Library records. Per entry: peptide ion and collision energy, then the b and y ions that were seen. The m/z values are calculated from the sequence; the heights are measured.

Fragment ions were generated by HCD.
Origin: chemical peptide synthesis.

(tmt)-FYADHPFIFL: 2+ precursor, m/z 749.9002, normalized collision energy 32
  279.170:40 <y2>
  377.239:20 <b1>
  392.254:10 <y3>
  432.216:559 <b5 2+>
  480.253:10 <y8 2+>
  480.742:200 <b6 2+>
  554.277:999 <b7 2+>
  610.819:589 <b8 2+>
  636.376:80 <y5>
  684.353:130 <b9 2+>
  726.366:380 <b4>
  863.425:430 <b5>
  1107.546:10 <b7>

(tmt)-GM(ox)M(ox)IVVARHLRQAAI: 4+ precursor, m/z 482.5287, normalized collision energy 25
  132.102:30 <y1>
  287.192:20 <b1>
  411.923:30 <y11 3+>
  434.227:190 <b2>
  518.312:70 <y9 2+>
  567.846:639 <y10 2+>
  575.659:10 <b13 3+>
  581.262:200 <b3>
  599.338:120 <b14 3+>
  617.381:999 <y11 2+>
  673.923:130 <y12 2+>
  694.347:70 <b4>

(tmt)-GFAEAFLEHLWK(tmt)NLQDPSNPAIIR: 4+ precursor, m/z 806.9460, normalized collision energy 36
  175.119:110 <y1>
  285.192:30 <y5 2+>
  287.192:20 <b1>
  434.260:40 <b2>
  472.324:20 <y4>
  505.297:60 <b3>
  569.377:160 <y5>
  616.319:380 <b9 2+>
  630.022:90 <b12 3+>
  634.340:170 <b4>
  668.037:90 <b13 3+>
  672.861:160 <b10 2+>
  683.420:60 <y6>
  705.377:360 <b5>
  705.731:130 <b14 3+>
  711.071:70 <y16 3+>
  748.417:110 <b15 3+>
  765.901:30 <b11 2+>
  770.452:40 <y7>
  786.760:280 <b16 3+>
  847.991:140 <y13 2+>
  852.445:400 <b6>
  867.505:999 <y8>
  886.136:30 <b19 3+>
  941.031:509 <y14 2+>
  965.529:200 <b7>
  982.532:160 <y9>
  997.573:270 <y15 2+>
  1058.093:40 <b14 2+>
  1066.102:100 <y16 2+>
  1094.572:599 <b8>
  1110.590:140 <y10>
  1122.123:50 <b15 2+>
  1130.624:110 <y17 2+>
  1179.636:50 <b16 2+>
  1187.166:40 <y18 2+>
  1223.674:50 <y11>
  1337.717:80 <y12>

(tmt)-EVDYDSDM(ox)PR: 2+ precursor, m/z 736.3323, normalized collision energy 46
  175.119:585 <y1>
  272.172:463 <y2>
  359.213:840 <b1>
  419.207:61 <y3>
  458.281:268 <b2>
  573.308:999 <b3>
  736.371:146 <b4>
  851.398:378 <b5>
  938.430:61 <b6>
  1053.457:207 <b7>

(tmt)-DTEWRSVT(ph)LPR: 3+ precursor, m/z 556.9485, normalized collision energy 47
  175.119:999 <y1>
  193.132:30 <y3 2+>
  272.172:569 <y2>
  345.197:629 <b1>
  385.256:180 <y3>
  446.245:470 <b2>
  459.238:300 <b5 2+>
  502.754:200 <b6 2+>
  552.288:110 <b7 2+>
  575.287:949 <b3>
  761.367:110 <b4>

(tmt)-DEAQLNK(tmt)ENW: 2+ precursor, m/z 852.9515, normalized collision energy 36
  345.197:639 <b1>
  474.240:609 <b2>
  545.277:500 <b3>
  629.364:190 <b7 2+>
  673.335:999 <b4>
  693.885:330 <b8 2+>
  750.907:300 <b9 2+>
  786.419:420 <b5>
  805.441:210 <y4>
  900.462:400 <b6>
  919.484:370 <y5>
  1032.568:200 <y6>
  1160.626:110 <y7>
  1231.663:240 <y8>
  1257.720:30 <b7>
  1360.706:170 <y9>

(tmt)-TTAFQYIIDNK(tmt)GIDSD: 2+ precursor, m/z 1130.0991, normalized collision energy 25
  331.218:80 <b1>
  432.266:60 <b2>
  503.303:100 <b3>
  650.371:110 <b4>
  778.430:160 <b5>
  863.467:60 <y6>
  877.498:200 <b11 2+>
  906.009:50 <b12 2+>
  941.493:80 <b6>
  962.551:190 <b13 2+>
  977.510:450 <y7>
  1020.064:999 <b14 2+>
  1054.577:140 <b7>
  1063.580:110 <b15 2+>
  1092.537:110 <y8>
  1167.661:90 <b8>
  1205.621:120 <y9>
  1282.688:290 <b9>
  1318.705:80 <y10>
  1481.769:60 <y11>

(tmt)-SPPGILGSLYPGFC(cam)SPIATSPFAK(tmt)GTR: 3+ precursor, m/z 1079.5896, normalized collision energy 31
  175.119:58 <y1>
  317.202:337 <b1>
  333.188:70 <y3>
  503.306:81 <y7 2+>
  546.822:58 <y8 2+>
  597.346:23 <y9 2+>
  632.864:81 <y10 2+>
  681.413:267 <b5>
  690.446:35 <y4>
  737.933:325 <y12 2+>
  781.449:105 <y13 2+>
  794.497:116 <b6>
  851.519:58 <b7>
  861.464:105 <y14 2+>
  934.998:46 <y15 2+>
  938.551:151 <b8>
  1005.604:174 <y7>
  1012.035:999 <y17 2+>
  1051.635:418 <b9>
  1092.636:163 <y8>
  1093.567:256 <y18 2+>
  1150.109:35 <y19 2+>
  1193.684:221 <y9>
  1214.698:883 <b10>
  1222.136:105 <y21 2+>
  1264.721:151 <y10>
  1278.678:163 <y22 2+>
  1377.805:46 <y11>
  1412.257:46 <y25 2+>
  1452.790:46 <b24 2+>
  1460.783:267 <y26 2+>
  1474.858:244 <y12>
  1561.890:70 <y13>
  1721.921:70 <y14>

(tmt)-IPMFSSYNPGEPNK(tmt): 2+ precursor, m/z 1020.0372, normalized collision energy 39
  343.254:749 <b1>
  376.276:300 <y1>
  490.319:70 <y2>
  571.348:90 <b3>
  587.371:999 <y3>
  716.414:70 <y4>
  718.416:50 <b4>
  773.435:70 <y5>
  805.448:80 <b5>
  870.488:579 <y6>
  892.480:30 <b6>
  984.531:80 <y7>
  1169.586:40 <b8>
  1452.703:40 <b11>

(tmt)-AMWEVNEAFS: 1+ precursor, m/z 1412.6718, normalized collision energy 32
  301.207:170 <b1>
  432.248:350 <b2>
  618.327:280 <b3>
  747.370:999 <b4>
  846.438:420 <b5>
  960.481:350 <b6>
  1089.524:569 <b7>
  1160.561:350 <b8>
  1307.629:120 <b9>

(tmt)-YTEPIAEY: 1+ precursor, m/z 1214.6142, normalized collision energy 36
  182.081:60 <y1>
  311.124:30 <y2>
  393.234:999 <b1>
  494.281:759 <b2>
  623.324:809 <b3>
  720.377:360 <b4>
  833.461:160 <b5>
  904.498:50 <b6>